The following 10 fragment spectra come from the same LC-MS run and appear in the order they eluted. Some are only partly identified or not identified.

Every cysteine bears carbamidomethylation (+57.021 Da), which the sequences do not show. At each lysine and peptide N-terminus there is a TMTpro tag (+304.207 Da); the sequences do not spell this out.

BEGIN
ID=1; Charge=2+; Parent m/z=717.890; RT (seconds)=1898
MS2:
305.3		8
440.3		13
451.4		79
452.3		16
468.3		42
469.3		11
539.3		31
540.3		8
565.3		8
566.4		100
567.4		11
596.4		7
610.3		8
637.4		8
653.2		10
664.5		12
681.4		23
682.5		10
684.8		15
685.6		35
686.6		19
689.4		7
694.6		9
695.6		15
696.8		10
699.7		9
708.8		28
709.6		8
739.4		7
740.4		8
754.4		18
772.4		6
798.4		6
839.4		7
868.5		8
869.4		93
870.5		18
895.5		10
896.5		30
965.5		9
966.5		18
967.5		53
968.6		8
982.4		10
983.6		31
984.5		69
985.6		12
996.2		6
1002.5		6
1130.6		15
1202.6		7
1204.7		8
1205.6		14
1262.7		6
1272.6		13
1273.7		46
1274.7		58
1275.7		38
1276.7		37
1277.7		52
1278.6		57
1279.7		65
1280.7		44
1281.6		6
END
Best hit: YAGGTN[+0.9840]DK (firm)
Intensity explained: 50%
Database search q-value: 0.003
Organism: Homo sapiens
Peak identities:
* 440.3 = a1+
* 451.4 = y1+
* 452.3 = y1+ isotope
* 468.3 = b1+
* 469.3 = b1+ isotope
* 539.3 = b2+
* 540.3 = b2+ isotope
* 566.4 = y2+
* 567.4 = y2+ isotope
* 596.4 = b3+
* 653.2 = b4+
* 664.5 = y3-NH3+
* 681.4 = y3+
* 682.5 = y3+ isotope
* 708.8 = p-H2O++
* 754.4 = b5+
* 839.4 = y5+
* 869.4 = b6+
* 870.5 = b6+ isotope
* 896.5 = y6+
* 966.5 = b7-H2O+
* 967.5 = y7+
* 968.6 = y7+ isotope
* 984.5 = b7+
* 985.6 = b7+ isotope

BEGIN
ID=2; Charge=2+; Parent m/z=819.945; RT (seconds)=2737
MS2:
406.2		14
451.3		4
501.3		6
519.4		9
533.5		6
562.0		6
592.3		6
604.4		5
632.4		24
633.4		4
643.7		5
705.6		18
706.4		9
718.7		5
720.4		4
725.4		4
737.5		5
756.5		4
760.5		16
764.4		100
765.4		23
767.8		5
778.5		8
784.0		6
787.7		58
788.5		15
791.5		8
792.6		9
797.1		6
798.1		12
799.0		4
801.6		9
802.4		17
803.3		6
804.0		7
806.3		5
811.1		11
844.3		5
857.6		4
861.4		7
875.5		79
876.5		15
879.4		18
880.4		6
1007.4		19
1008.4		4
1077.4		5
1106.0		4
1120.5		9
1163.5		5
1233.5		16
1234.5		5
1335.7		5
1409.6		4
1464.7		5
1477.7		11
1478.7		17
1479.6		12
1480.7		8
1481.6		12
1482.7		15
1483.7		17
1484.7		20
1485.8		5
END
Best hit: TLIQN[+0.9840]CGASTIR (firm)
Intensity explained: 49%
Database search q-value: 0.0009
Organism: Homo sapiens
Peak identities:
* 406.2 = b1+
* 501.3 = b2-H2O+
* 519.4 = b2+
* 632.4 = b3+
* 633.4 = b3+ isotope
* 760.5 = b4+
* 764.4 = y7+
* 765.4 = y7+ isotope
* 811.1 = p-H2O++
* 861.4 = y8-H2O+
* 875.5 = b5+
* 876.5 = b5+ isotope
* 879.4 = y8+
* 880.4 = y8+ isotope
* 1007.4 = y9+
* 1008.4 = y9+ isotope
* 1120.5 = y10+
* 1163.5 = b8+
* 1233.5 = y11+ or b9-NH3+
* 1464.7 = b11+

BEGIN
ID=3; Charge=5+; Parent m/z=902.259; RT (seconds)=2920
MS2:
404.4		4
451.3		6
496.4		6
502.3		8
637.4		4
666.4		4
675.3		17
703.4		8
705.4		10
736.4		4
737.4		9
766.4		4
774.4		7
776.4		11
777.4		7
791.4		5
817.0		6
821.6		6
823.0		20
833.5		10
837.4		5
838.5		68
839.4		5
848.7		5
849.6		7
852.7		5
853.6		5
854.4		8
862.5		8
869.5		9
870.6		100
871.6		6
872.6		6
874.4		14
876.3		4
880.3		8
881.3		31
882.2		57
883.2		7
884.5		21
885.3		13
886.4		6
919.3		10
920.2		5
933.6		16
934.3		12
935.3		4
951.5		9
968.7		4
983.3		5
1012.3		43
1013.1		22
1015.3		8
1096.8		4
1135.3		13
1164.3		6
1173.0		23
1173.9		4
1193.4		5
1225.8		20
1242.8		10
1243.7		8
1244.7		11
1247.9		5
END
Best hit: VSTLAGPSSDDENEEESKPEKEDEPQEDAK as its M+1 isotope (good)
Intensity explained: 16%
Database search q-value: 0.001
Organism: Homo sapiens
Peak identities:
* 404.4 = b1+
* 451.3 = y1+
* 496.4 = y6++
* 637.4 = y3+
* 705.4 = b4+
* 766.4 = y4+
* 776.4 = b5+
* 777.4 = b5+ isotope
* 833.5 = b6+
* 934.3 = y16+++
* 1012.3 = y12++
* 1242.8 = b18++

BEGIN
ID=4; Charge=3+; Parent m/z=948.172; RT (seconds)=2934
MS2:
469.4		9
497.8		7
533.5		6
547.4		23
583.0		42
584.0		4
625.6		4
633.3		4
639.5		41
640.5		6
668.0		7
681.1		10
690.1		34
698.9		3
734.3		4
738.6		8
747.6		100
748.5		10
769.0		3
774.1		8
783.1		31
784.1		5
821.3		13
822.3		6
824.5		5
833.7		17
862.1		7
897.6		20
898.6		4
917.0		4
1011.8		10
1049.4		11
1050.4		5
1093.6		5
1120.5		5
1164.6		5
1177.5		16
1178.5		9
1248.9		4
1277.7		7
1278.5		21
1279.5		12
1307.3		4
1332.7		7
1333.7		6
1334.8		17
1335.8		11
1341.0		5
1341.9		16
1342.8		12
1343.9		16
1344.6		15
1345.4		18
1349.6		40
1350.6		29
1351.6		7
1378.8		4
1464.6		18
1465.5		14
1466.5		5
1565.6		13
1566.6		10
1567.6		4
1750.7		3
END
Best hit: KAEGVALTN[+0.9840]ATGAVESTSQAGDR (good)
Intensity explained: 76%
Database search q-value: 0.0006
Organism: Homo sapiens
Peak identities:
* 469.4 = b3++
* 497.8 = b4++
* 547.4 = b5++
* 583.0 = b6++
* 633.3 = y6+
* 639.5 = b7++ or y13++
* 690.1 = b8++
* 734.3 = y7+
* 738.6 = b9-H2O++
* 747.6 = b9++
* 783.1 = b10++ or y16++
* 821.3 = y8+
* 822.3 = y8+ isotope
* 824.5 = b11-H2O++
* 833.7 = b11++
* 862.1 = b12++
* 897.6 = b13++
* 1011.8 = b15++
* 1049.4 = y10+
* 1050.4 = y10+ isotope
* 1093.6 = b5+
* 1120.5 = y11+
* 1164.6 = b6+
* 1177.5 = y12+
* 1178.5 = y12+ isotope
* 1248.9 = b20++
* 1277.7 = b7+
* 1278.5 = y13+
* 1279.5 = y13+ isotope
* 1334.8 = b22++
* 1349.6 = y14+
* 1350.6 = y14+ isotope
* 1378.8 = b8+
* 1464.6 = y15+
* 1465.5 = y15+ isotope
* 1565.6 = y16+
* 1566.6 = y16+ isotope

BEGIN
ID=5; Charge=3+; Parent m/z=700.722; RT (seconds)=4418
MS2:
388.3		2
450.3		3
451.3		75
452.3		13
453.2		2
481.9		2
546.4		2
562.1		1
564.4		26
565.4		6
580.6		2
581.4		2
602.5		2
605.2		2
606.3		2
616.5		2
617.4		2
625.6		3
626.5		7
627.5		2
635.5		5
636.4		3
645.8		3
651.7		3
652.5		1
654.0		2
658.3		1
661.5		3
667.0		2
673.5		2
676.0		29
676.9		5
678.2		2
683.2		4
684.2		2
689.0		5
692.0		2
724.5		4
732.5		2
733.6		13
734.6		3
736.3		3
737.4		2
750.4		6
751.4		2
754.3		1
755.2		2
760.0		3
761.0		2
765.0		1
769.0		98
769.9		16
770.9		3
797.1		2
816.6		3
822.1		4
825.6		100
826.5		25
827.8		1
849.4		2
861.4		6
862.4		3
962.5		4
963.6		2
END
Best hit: QVQ[+0.9840]SLTCEVDALK (tentative); alternatively Q[+0.9840]VQSLTCEVDALK (tentative)
Organism: Homo sapiens
Peak identities (first sequence):
* 451.3 = y1+
* 452.3 = y1+ isotope
* 564.4 = y2+
* 565.4 = y2+ isotope
* 635.5 = y3+
* 676.0 = b9++
* 733.6 = b10++
* 750.4 = y4+
* 751.4 = y4+ isotope
* 769.0 = b11++
* 825.6 = b12++
* 849.4 = y5+
* 861.4 = b5+
* 862.4 = b5+ isotope
* 962.5 = b6+
* 963.6 = b6+ isotope

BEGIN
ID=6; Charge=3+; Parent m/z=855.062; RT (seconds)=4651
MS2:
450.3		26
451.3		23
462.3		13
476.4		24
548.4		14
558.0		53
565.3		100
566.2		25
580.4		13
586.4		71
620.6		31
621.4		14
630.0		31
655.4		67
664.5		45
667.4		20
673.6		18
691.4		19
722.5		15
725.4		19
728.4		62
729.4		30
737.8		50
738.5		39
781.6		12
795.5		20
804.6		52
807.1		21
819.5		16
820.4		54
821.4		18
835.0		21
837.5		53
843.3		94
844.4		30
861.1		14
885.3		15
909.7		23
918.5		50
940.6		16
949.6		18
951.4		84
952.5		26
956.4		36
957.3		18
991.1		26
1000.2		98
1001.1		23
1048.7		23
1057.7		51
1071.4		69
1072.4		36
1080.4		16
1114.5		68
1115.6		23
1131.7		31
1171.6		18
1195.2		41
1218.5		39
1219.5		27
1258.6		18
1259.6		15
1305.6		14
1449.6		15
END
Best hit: R[+0.9840]SAAEMYGSSFDLDYDFQR (good)
Intensity explained: 76%
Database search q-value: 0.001
Organism: Homo sapiens
Peak identities:
* 450.3 = y3+
* 462.3 = b1+
* 476.4 = b6++
* 558.0 = b7++
* 565.3 = y4+
* 566.2 = y4+ isotope
* 586.4 = b8++
* 630.0 = b9++
* 673.6 = b10++
* 691.4 = b4+
* 725.4 = y12++
* 728.4 = y5+
* 729.4 = y5+ isotope
* 737.8 = b11-H2O++
* 795.5 = b12-H2O++
* 804.6 = b12++
* 807.1 = y13++
* 820.4 = b5+
* 821.4 = b5+ isotope
* 843.3 = y6+
* 844.4 = y6+ isotope
* 861.1 = b13++
* 918.5 = b14++
* 951.4 = b6+
* 952.5 = b6+ isotope
* 956.4 = y7+
* 957.3 = y7+ isotope
* 991.1 = b15-H2O++
* 1000.2 = b15++
* 1048.7 = b16-H2O++
* 1057.7 = b16++
* 1071.4 = y8+
* 1072.4 = y8+ isotope
* 1114.5 = b7+
* 1115.6 = b7+ isotope
* 1171.6 = b8+
* 1195.2 = b18++
* 1218.5 = y9+
* 1219.5 = y9+ isotope
* 1258.6 = b9+
* 1259.6 = b9+ isotope
* 1305.6 = y10+
* 1449.6 = y12+

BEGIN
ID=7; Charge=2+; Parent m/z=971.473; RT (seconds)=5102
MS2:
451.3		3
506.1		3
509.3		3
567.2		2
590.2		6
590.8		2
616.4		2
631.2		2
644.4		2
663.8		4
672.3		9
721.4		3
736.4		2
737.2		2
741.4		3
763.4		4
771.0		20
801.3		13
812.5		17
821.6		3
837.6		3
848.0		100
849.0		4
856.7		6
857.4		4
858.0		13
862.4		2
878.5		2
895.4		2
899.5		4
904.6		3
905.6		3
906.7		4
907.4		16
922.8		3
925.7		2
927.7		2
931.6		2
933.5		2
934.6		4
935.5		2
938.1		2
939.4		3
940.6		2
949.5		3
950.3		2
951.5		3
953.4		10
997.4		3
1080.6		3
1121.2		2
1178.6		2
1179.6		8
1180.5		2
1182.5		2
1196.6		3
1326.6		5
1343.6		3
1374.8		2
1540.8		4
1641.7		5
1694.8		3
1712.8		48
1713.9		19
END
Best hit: GADCCVLVFDVTAPN (good)
Intensity explained: 25%
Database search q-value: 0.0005
Organism: Homo sapiens
Cleavage: one end was not made by the enzyme
Peak identities:
* 616.4 = y6+
* 763.4 = y7+
* 862.4 = y8+
* 939.4 = a6+
* 949.5 = b6-H2O+
* 1080.6 = b7+
* 1179.6 = b8+
* 1180.5 = b8+ isotope
* 1326.6 = b9+
* 1540.8 = b11+
* 1641.7 = b12+
* 1694.8 = b13-H2O+
* 1712.8 = b13+
* 1713.9 = b13+ isotope

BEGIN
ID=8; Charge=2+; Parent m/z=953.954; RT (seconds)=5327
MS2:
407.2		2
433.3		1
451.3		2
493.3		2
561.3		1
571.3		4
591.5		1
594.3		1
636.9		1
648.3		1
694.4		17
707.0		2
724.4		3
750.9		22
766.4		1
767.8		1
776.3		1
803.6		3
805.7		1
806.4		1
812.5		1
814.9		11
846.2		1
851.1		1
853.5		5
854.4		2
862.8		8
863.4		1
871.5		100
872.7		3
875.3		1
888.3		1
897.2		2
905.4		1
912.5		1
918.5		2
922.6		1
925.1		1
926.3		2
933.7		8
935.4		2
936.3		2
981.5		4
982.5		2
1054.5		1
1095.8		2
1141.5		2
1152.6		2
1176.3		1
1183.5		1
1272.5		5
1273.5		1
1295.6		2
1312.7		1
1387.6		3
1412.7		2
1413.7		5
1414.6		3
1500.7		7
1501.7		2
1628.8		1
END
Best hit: QQYEQCMDLQLF (good)
Intensity explained: 50%
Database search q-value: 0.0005
Organism: Homo sapiens
Cleavage: one end was not made by the enzyme
Peak identities:
* 407.2 = y3+
* 724.4 = b3+
* 853.5 = b4+
* 854.4 = b4+ isotope
* 871.5 = b11++
* 981.5 = b5+
* 982.5 = b5+ isotope
* 1272.5 = b7+
* 1273.5 = b7+ isotope
* 1387.6 = b8+
* 1500.7 = b9+
* 1501.7 = b9+ isotope

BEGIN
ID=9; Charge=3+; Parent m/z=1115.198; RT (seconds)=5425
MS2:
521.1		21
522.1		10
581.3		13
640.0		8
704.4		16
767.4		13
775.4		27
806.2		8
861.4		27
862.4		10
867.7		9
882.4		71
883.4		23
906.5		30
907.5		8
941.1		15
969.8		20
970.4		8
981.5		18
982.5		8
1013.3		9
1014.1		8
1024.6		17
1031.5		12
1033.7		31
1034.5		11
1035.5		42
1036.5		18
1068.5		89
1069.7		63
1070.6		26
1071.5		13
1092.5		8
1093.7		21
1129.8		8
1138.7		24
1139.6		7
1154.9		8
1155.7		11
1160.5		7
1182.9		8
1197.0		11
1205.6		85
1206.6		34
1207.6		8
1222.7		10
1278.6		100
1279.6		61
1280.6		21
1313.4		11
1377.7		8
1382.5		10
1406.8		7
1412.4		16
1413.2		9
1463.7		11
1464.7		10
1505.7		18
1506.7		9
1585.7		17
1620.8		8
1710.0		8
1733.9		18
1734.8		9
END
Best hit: EAQAAMEGLN[+0.9840]GQDLM[+15.9949]GQPISVDWCFVR (fair)
Peak identities:
* 581.3 = y4+
* 640.0 = y10++
* 704.4 = b4+
* 767.4 = y5+
* 775.4 = b5+
* 806.2 = y13++
* 867.7 = b14++
* 882.4 = y6+
* 883.4 = y6+ isotope
* 906.5 = b6+
* 907.5 = b6+ isotope
* 941.1 = b15++
* 969.8 = b16++
* 981.5 = y7+
* 982.5 = y7+ isotope
* 1024.6 = b17-H2O++
* 1033.7 = b17++
* 1035.5 = b7+
* 1036.5 = b7+ isotope
* 1068.5 = y8+
* 1069.7 = y8+ isotope
* 1092.5 = b8+
* 1129.8 = b19-H2O++
* 1138.7 = b19++
* 1205.6 = b9+
* 1206.6 = b9+ isotope
* 1222.7 = b21-H2O++
* 1278.6 = y10+
* 1279.6 = y10+ isotope
* 1377.7 = b11+
* 1382.5 = b23++
* 1406.8 = y11+
* 1463.7 = y12+
* 1464.7 = y12+ isotope
* 1505.7 = b12+
* 1506.7 = b12+ isotope
* 1585.7 = b26++
* 1620.8 = b13+
* 1733.9 = b14+
* 1734.8 = b14+ isotope

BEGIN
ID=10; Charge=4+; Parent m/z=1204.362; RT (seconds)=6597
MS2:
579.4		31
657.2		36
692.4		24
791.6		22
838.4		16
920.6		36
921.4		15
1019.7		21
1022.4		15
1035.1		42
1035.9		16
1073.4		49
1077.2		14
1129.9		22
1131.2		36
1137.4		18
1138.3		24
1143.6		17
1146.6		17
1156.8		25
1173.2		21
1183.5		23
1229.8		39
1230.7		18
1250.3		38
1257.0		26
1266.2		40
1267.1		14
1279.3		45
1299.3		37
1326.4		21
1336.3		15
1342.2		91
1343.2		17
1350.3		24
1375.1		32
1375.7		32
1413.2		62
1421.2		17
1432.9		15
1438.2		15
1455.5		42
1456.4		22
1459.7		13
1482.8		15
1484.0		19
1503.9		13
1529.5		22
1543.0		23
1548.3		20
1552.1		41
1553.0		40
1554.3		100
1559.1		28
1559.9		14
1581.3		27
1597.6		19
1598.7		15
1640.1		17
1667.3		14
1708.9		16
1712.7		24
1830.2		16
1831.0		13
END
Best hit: ECEDVMDWIN[+0.9840]DKEAIVTSEELGQDLEHVEVLQK (good)
Intensity explained: 54%
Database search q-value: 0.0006
Organism: Homo sapiens
Peak identities:
* 579.4 = y2+
* 692.4 = y3+
* 791.6 = y4+
* 838.4 = b4+
* 920.6 = y5+
* 921.4 = y5+ isotope
* 1019.7 = y6+
* 1035.1 = y22+++
* 1073.4 = y23+++ or b12++
* 1129.9 = y17++
* 1156.8 = y7+
* 1173.2 = b14++
* 1183.5 = b7+
* 1229.8 = b15++
* 1266.2 = b27+++
* 1279.3 = b16++
* 1299.3 = b28+++
* 1326.4 = y29+++
* 1342.2 = b29+++
* 1375.1 = b30+++
* 1438.2 = b19++
* 1455.5 = b32+++
* 1482.8 = b9+
* 1543.0 = y22-H2O++
* 1552.1 = y22++
* 1559.1 = b21++
* 1597.6 = b10+
* 1598.7 = b10+ isotope
* 1667.3 = y24++
* 1708.9 = b24++
* 1712.7 = b11+
* 1830.2 = b26++

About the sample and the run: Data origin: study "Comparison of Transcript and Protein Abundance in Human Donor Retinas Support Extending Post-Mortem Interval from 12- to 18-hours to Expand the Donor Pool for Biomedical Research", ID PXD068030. The specimen is from Homo sapiens. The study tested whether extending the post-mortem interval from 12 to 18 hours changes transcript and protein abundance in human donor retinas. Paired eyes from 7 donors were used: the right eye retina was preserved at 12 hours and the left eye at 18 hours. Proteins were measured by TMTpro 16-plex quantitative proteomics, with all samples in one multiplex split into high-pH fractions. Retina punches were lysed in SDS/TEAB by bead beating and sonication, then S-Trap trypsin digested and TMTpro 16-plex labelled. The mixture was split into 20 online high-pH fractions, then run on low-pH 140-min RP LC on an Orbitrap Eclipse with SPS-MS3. Conditions of this sample: material: retina (macular punch inferior to fovea); mixed in multiplex: post-mortem interval 12 h and 18 h, 7 donors; fraction: high pH fraction 22% acetonitrile. Proteolysis was carried out with trypsin. Peptides were fragmented with CID and the spectra were recorded on Orbitrap Eclipse. Fragment m/z values are accurate only to about 0.5.